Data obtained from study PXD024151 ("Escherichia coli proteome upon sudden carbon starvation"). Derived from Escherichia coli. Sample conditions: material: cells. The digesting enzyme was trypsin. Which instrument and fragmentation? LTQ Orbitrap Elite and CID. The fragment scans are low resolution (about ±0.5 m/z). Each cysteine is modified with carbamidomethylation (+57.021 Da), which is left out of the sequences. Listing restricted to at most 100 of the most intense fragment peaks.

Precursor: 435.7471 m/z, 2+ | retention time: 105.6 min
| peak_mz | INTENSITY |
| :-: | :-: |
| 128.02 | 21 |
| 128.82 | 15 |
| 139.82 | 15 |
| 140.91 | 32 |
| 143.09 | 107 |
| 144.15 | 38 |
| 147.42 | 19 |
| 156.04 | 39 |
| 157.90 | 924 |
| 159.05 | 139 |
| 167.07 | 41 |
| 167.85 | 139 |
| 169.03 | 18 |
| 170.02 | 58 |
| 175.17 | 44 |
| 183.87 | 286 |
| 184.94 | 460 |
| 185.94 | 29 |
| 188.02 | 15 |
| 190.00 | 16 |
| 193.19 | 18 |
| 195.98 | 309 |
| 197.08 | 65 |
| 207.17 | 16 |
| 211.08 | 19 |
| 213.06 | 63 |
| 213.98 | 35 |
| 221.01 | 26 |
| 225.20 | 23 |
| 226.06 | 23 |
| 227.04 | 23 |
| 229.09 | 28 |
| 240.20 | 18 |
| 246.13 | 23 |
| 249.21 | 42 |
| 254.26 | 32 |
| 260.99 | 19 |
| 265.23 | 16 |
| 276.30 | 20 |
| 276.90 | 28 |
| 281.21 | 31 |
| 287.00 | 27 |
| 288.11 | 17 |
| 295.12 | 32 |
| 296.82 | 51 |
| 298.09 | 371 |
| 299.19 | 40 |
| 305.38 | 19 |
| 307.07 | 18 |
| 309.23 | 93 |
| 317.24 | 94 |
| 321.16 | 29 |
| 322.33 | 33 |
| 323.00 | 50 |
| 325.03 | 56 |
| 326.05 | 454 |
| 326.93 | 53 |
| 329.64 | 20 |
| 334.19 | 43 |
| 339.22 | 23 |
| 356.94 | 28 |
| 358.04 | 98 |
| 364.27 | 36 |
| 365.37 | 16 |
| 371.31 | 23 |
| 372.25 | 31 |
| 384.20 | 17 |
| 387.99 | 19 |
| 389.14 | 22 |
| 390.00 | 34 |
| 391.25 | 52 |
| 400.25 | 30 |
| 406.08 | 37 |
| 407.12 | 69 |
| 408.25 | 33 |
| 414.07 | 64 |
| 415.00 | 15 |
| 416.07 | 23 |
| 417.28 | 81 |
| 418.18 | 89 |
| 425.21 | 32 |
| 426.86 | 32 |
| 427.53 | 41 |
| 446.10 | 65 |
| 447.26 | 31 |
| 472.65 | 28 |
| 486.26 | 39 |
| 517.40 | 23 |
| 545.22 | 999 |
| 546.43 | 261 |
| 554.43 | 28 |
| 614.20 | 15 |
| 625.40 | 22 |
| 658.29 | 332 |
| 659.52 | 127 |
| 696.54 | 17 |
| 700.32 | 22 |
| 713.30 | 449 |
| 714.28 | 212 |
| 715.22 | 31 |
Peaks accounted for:
y2: 246.13
y3: 317.24
y4: 446.10
y5: 545.22
y6: 658.29
b1: 213.06
b2: 326.05
b3: 425.21
y2-17: 229.09
b3-18: 407.12
a1: 184.94
a2: 298.09
immonium W: 159.05
Top hit: [Delta:H(2)C(2)]-WIVEAAR [80%]
Precursor neutral mass: 869.480 Da